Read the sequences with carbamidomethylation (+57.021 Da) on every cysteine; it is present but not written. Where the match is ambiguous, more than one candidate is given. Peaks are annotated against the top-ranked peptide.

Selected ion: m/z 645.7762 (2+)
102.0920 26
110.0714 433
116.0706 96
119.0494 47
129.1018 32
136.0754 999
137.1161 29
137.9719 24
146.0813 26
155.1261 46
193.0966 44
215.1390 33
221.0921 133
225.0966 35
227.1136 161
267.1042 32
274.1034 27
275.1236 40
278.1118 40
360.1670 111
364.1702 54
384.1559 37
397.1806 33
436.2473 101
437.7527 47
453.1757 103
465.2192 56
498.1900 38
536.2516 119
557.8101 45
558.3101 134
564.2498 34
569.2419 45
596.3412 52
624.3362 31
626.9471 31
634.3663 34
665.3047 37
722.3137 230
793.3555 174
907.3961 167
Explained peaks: 227.1136 (y2 +HA), 364.1702 (y3 +H), 465.2192 (y4 +T), 536.2516 (y5 +A), 665.3047 (y6 +E), 722.3137 (y7 +G), 793.3555 (y8 +A), 397.1806 (y8^2+), 907.3961 (y9 +N), 564.2498 (y11^2+ +GY), 221.0921 (b2 +YG), 384.1559 (b3 +Y), 498.1900 (b4 +N), 569.2419 (b5 +A), 193.0966 (a2), 275.1236 (HH internal), 278.1118 (YN internal), 110.0714 (immonium H), 136.0754 (immonium Y)
Potential peptides: {"YGYNAGEATHHA": "almost certain, 99%"}
Chemical formula: C56H75N17O19
Monoisotopic mass: 1289.5425 Da
Share of listed intensity explained: 72%
Cleavages seen: 10 of 11
Protein: Spartin (SPART, Q8N0X7)
Location: 579-590
Precursor neutral mass: 1289.538 Da

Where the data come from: Species: Homo sapiens. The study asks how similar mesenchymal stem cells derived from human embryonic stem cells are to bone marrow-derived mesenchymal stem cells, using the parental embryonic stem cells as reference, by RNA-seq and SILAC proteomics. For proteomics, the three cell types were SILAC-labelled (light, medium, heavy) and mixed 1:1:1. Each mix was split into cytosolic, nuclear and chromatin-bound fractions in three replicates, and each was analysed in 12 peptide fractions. Experimental condition: material: cultured cells; method: SILAC triplex (light, medium, heavy), Q Exactive HCD DDA; mixed cell types: embryonic stem cells, embryonic stem cell-derived MSC, bone marrow-derived MSC; extract: chromatin-bound protein fraction; fraction: 7. The peptide ions were fragmented by HCD.